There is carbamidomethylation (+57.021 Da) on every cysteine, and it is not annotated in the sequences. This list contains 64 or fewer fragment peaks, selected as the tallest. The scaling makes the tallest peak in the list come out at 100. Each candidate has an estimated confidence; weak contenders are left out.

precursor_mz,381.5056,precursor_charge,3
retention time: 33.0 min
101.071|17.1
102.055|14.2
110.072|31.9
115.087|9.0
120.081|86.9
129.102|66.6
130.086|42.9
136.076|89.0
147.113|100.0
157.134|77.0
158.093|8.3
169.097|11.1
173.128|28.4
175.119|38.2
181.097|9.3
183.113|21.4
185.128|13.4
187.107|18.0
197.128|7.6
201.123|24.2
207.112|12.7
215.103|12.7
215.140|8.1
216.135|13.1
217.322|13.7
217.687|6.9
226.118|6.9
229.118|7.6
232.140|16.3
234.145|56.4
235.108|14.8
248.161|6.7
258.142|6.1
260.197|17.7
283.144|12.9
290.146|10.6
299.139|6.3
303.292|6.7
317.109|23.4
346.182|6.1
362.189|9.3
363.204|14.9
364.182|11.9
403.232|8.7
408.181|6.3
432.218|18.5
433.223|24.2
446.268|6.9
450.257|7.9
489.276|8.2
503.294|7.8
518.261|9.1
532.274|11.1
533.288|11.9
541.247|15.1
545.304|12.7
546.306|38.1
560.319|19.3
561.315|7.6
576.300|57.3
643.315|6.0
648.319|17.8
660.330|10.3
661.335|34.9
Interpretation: FYYQHNDR
Confidence: 90%
Also possible: -
Molecular formula: C52H67N15O15; Calculated mass: 1141.4941 Da; Precursor mass error: +0.8 ppm; Cleavages seen: 3 of 7; Species: Homo sapiens
Assignments: 101.071 [Q immonium] | 110.072 [H immonium] | 120.081 [F immonium] | 136.076 [Y immonium] | 158.093 [y1-NH3] | 175.119 [y1] | 283.144 [a2] | 290.146 [y2] | 408.181 [y6-NH3^2] | 541.247 [y4]

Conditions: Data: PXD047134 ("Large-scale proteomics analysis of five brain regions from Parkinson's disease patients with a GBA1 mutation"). Source species: Homo sapiens. The sample: material: brain tissue; clinical group: control. Enzyme: trypsin. Fragmentation was carried out by HCD, with Q Exactive HF as the instrument.